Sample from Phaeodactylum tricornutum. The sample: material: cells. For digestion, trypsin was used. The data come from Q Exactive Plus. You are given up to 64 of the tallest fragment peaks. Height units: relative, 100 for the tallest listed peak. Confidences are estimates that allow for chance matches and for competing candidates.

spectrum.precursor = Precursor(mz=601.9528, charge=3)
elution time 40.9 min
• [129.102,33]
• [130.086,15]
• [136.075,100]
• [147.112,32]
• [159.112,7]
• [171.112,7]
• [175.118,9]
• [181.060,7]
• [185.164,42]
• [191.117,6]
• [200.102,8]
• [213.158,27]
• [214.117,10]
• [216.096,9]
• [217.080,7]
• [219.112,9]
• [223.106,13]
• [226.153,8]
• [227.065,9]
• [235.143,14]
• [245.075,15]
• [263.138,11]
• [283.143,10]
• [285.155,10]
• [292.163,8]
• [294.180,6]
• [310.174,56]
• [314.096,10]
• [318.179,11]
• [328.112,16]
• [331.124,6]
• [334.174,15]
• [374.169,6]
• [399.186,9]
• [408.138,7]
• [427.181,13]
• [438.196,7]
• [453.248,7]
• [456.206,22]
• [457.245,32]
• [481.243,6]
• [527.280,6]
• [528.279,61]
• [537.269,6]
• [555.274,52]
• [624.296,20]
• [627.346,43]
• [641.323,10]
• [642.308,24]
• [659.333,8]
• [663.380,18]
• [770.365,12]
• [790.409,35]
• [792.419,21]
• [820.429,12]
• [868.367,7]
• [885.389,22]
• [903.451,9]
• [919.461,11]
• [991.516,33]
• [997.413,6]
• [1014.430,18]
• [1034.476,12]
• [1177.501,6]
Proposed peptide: KPDDVSQDEYVAFYK [almost certain, 99%]
PTMs: none
Chemical formula: C82H118N18O28
Intensity explained: 72%
Order not shown by the fragments: K1-P2
Assignments:
| m/z | ion |
|---|---|
| 136.075 | immonium Y |
| 528.279 | y4 |
| 310.174 | y2 |
| 555.274 | b5 |
| 627.346 | y5 |
| 790.409 | y6 |
| 129.102 | y1-H2O |
| 457.245 | y3 |
| 147.112 | y1 |
| 642.308 | b6 |
| 885.389 | b8 |
| 456.206 | b4 |
| 624.296 | b6-H2O |
| 1014.430 | b9 |
| 328.112 | int(PDD) |
| 334.174 | int(YVA) |
| 245.075 | int(DE) |
| 130.086 | y1-NH3 |
| 235.143 | int(YV-CO) |
| 427.181 | int(PDDV) |
| 1034.476 | y8 |
| 770.365 | b7 |
| 318.179 | int(VAF) |
| 263.138 | int(YV) |
| 219.112 | int(AF) |
| 227.065 | int(DE-H2O) |
| 216.096 | int(SQ) |
| 292.163 | y2-H2O |
| 226.153 | b2 |
| 438.196 | b4-H2O |
| 171.112 | int(VA) |
| 217.080 | int(DE-CO) |
| 868.367 | b8-NH3 |
| 408.138 | int(DEY) |
| 481.243 | int(YVAF) |
| 527.280 | a5 |
| 1177.501 | b10 |
| 331.124 | int(SQD) |
| 191.117 | int(AF-CO) |
| 537.269 | b5-H2O |
| 997.413 | b9-NH3 |